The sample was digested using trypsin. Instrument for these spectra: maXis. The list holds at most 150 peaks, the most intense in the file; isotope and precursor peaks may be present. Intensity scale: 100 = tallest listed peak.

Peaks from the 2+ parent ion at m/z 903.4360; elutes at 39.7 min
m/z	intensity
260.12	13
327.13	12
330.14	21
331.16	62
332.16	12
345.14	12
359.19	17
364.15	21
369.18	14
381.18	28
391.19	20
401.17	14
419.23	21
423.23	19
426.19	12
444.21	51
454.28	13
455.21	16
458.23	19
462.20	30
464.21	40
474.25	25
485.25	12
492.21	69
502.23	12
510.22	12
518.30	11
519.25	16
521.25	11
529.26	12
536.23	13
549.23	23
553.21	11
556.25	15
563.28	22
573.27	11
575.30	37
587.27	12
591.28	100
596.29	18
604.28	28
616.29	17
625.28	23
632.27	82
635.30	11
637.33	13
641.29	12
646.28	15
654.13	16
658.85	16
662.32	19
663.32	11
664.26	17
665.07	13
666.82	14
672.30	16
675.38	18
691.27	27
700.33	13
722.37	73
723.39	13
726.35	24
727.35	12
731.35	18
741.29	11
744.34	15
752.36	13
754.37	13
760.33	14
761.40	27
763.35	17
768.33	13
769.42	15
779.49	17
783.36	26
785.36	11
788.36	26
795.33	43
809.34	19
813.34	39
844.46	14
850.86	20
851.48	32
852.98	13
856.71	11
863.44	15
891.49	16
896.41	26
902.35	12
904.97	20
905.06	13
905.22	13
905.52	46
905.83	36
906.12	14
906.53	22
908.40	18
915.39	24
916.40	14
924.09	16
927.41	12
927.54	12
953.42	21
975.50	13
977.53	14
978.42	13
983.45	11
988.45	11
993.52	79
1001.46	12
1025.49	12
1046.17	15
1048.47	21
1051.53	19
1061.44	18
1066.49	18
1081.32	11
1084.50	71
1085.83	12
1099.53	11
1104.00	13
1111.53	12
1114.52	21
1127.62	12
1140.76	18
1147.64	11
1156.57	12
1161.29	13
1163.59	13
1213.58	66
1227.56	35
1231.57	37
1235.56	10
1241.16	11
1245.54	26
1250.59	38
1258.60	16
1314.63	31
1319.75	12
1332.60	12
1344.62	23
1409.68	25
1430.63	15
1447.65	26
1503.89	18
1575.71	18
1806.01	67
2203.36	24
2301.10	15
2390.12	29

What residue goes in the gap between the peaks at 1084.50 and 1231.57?
Gap of 147.07 observed, consistent with residue mass 147.07 for phenylalanine (F).

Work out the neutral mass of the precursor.
A neutral mass of 1804.857 Da follows from (m/z − 1.00728) × 2.

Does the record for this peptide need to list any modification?
None to report.

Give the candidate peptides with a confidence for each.
STAAMSTYTGIFTDQVL
Estimated confidence: confident, 99%

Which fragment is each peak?
| m/z | ion |
|---|---|
| 474.25 | y4 |
| 575.30 | y5 |
| 722.37 | y6 |
| 993.52 | y9 |
| 1156.57 | y10 |
| 260.12 | b3 |
| 331.16 | b4 |
| 462.20 | b5 |
| 549.23 | b6 |
| 813.34 | b8 |
| 1084.50 | b11 |
| 1231.57 | b12 |
| 1332.60 | b13 |
| 1447.65 | b14 |
| 1575.71 | b15 |
| 975.50 | y9-H2O |
| 632.27 | b7-H2O |
| 795.33 | b8-H2O |
| 953.42 | b10-H2O |
| 1066.49 | b11-H2O |
| 1213.58 | b12-H2O |
| 1314.63 | b13-H2O |
| 327.13 | internal-TDQ-H2O |
| 345.14 | internal-TDQ |
| 364.15 | internal-FTD |
| 419.23 | internal-TGIF |
| 444.21 | internal-TDQV |
| 492.21 | internal-FTDQ |
| 332.16 | b4 13C |

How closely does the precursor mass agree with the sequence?
Using the theoretical m/z of 903.4349, one obtains an error of +1.2 ppm.

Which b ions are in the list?
b3, b4, b5, b6, b8, b11, b12, b13, b14 and b15.

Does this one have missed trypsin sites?
None were missed.

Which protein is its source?
Apolipoprotein C-II (APOC2, P02655), residues 78 to 94.